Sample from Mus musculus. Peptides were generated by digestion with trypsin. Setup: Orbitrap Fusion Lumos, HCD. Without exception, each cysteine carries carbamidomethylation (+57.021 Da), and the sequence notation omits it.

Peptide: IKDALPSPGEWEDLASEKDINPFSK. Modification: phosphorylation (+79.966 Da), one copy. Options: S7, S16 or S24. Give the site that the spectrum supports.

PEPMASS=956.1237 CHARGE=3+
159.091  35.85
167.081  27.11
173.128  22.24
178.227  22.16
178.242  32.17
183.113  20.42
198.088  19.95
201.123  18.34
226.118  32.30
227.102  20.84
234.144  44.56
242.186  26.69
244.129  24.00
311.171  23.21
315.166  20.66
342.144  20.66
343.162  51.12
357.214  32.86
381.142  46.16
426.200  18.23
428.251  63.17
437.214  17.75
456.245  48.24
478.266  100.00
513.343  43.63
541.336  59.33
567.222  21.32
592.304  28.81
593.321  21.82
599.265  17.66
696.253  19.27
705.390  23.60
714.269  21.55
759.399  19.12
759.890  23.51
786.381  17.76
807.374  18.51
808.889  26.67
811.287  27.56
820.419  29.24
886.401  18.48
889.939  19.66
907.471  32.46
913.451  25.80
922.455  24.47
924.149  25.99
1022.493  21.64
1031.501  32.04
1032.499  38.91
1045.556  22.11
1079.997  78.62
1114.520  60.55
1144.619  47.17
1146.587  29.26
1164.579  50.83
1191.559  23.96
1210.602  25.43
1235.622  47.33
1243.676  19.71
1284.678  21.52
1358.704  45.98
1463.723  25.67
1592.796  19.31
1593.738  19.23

S7, not S16, is consistent with y18^2 at 1031.501, y10 at 1164.579 and y11 at 1235.622. The signal assigned to y4 at 478.266, y10 at 1164.579 and y11 at 1235.622 is compatible with S7 and not with S24. Site = S7; peptide = IKDALPS[Phospho]PGEWEDLASEKDINPFSK.

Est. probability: 99%
Fragment assignments: 159.091 is W immonium, 234.144 is y2, 242.186 is b2, 244.129 is KD internal, 315.166 is KDA internal, 343.162 is DIN internal, 357.214 is b3, 428.251 is b4, 478.266 is y4, 513.343 is a5, 541.336 is b5, 592.304 is y5, 705.390 is y6, 714.269 is PGEWED internal, 807.374 is b14-18^2, 820.419 is y7, 886.401 is b16-18^2, 889.939 is y15^2, 1022.493 is y18-18^2, 1031.501 is y18^2, 1032.499 is b19-98^2, 1114.520 is y20-98^2, 1146.587 is y10-18, 1164.579 is y10, 1235.622 is y11, 1463.723 is y13, 1592.796 is y14